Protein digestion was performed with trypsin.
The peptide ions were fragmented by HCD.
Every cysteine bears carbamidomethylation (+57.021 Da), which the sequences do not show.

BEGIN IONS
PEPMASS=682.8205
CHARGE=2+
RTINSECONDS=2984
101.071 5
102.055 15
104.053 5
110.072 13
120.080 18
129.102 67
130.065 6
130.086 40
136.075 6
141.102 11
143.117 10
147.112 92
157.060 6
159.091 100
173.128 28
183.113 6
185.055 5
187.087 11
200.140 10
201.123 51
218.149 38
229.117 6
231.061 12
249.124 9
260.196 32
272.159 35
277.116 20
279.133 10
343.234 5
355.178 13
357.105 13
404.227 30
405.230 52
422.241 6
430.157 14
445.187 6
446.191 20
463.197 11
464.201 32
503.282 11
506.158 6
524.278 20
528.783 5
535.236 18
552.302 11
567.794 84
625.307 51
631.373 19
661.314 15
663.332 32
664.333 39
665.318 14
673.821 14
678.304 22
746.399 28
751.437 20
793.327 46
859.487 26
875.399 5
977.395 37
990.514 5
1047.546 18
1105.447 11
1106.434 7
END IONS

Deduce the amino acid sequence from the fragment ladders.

For precursor m/z 682.8205 and charge 2+: neutral mass 1363.626 Da.

y-ion ladder, read starting at the C-terminus, from H2O plus a proton (19.018):
y1 147.112: +128.094 = K
y2 260.196: +113.084 = L/I
y4 503.282: +243.086 = a gap that fits D + Q, or E + N, or G + W (order open)
y5 631.373: +128.091 = K
y6 746.399: +115.026 = D
y7 859.487: +113.088 = L/I
y8 990.514: +131.027 = M
y9 1047.546: +57.032 = G
Difference between MH+ and the last y ion: 317.09 = residues left unassigned

The b ladder begins at 1.007 (a proton) and is read from the N-terminus:
b2 231.061: +230.054 = maybe D + D
b(n) 506.158: +275.097 = a gap that fits M(+15.99) + Q (order open)
b(n) 1105.447: +599.289 = residues left unassigned
Last b -> MH+ - H2O (whole peptide): 241.18 = a gap that fits K + L/I (order open)

The complement of y 1047.546 lies 87.03 from b 231.061: S

Reading, N- to C-terminus: [230.054 Da]SGMLDK[243.086 Da]LK (unresolved stretches are given as masses). Any L could be I.

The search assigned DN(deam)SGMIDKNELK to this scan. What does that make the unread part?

The gap of 230.054 is DN(deam), calculated 230.054.
The gap of 243.086 is NE, calculated 243.086.
Calculated mass 1363.629 Da; observed 1363.626 Da.

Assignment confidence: confident
Peak labels: immonium E 102.06, immonium M 104.05, y1-18 129.10, y1-17 130.09, y1 147.11, b2 231.06, y2 260.20, b4-18 357.11, y4 503.28, b5 506.16, y9^2+ 524.28, y10^2+ 567.79, y11^2+ 625.31, y5 631.37, parent-18^2+ 673.82, y6 746.40, y7 859.49, y8 990.51, y9 1047.55, b10 1105.45